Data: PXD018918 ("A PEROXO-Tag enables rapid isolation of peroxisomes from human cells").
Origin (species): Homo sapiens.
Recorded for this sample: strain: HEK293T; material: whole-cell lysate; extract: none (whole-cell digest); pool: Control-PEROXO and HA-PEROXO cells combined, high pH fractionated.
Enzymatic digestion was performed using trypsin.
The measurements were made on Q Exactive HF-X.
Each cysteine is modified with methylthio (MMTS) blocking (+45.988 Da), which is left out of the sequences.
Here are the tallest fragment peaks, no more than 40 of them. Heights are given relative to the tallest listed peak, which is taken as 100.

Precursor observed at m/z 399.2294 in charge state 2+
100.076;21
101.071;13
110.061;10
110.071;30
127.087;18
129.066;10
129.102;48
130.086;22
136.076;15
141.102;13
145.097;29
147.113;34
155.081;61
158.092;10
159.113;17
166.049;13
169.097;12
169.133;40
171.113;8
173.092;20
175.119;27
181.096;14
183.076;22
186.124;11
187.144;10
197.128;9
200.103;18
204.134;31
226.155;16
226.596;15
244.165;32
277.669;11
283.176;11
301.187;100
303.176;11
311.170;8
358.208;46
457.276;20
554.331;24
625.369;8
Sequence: ATAPVGGPK - 99%
Modifications: none | Calculated monoisotopic mass: 796.4443 Da | Backbone bonds with an ion: 7 of 8 | Residues the ladder does not order: A1-T2
Ion assignments:
129.10	y1-H2O
130.09	y1-NH3
141.10	internal AP-CO
145.10	a2
147.11	y1
155.08	b2-H2O
169.10	internal AP
169.13	internal PV-CO
173.09	b2
197.13	internal PV
226.16	y2-H2O
244.17	y2
277.67	y6++
283.18	y3-H2O
301.19	y3
311.17	internal PVGG
358.21	y4
457.28	y5
554.33	y6
625.37	y7